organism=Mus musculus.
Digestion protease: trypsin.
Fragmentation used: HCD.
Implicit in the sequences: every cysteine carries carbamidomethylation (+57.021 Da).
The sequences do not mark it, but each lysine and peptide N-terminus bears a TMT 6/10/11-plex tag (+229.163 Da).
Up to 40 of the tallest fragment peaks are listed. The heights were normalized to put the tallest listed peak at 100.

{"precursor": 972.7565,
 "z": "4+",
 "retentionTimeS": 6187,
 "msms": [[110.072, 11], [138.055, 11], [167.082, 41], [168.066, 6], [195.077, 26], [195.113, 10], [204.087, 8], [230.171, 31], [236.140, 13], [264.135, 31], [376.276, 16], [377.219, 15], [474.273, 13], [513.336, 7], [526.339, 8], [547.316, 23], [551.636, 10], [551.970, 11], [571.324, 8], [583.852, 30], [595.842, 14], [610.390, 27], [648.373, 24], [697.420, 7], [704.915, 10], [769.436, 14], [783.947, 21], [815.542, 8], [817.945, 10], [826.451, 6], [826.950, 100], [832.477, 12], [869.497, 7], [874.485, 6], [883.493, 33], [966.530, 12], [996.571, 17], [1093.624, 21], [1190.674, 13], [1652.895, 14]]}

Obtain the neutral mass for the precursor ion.
3886.997 Da, the result of (m/z minus 1.00728) times 4.

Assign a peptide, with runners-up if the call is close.
- VKEVHDELEDLPS[Phospho]PPPPLS[Phospho]PPPTTSPHK [0.99]

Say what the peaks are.
ion	m/z
Imm-H	110.072
PP internal	195.113
cleaved tag	230.171
y1	376.276
y2	513.336
b5^2+	526.339
y8^2+	547.316
b10^3+	551.636
b10^3+ isotope	551.970
b6^2+	583.852
y9^2+	595.842
y3	610.390
b7^2+	648.373
y4	697.420
b8^2+	704.915
b9^2+	769.436
y13-98^2+	783.947
b3	815.542
b10-18^2+	817.945
b10^2+	826.950
y14-98^2+	832.477
b11-18^2+	874.485
b11^2+	883.493
b13-98^2+	966.530
y7	996.571
y8	1093.624
y9	1190.674
b10	1652.895

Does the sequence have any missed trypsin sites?
1 (after K2).

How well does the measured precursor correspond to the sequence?
The calculated value is m/z 972.7515, and the resulting error is +5.2 ppm.